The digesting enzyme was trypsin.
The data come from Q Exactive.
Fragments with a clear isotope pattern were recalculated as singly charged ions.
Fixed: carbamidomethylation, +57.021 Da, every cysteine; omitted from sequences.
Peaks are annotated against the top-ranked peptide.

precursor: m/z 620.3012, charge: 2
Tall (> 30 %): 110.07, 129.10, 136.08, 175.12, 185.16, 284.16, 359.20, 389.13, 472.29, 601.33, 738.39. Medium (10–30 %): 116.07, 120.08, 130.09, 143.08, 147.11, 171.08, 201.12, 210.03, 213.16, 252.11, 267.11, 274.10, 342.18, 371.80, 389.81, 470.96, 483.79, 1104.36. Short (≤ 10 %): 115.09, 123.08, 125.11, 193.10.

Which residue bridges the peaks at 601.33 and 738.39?
The step is 137.06; histidine (H) has residue mass 137.06 and matches it.

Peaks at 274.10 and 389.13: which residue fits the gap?
The separation is 115.03, consistent with aspartate (D) at residue mass 115.03.

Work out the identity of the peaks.
y1 175.12
y3 359.20
y4 472.29
y5 601.33
y6 738.39
b3 274.10
b4 389.13
y3-NH3 342.18
HE internal 267.11
immonium H 110.07

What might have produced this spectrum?
1) TGDDLHEIPSR	high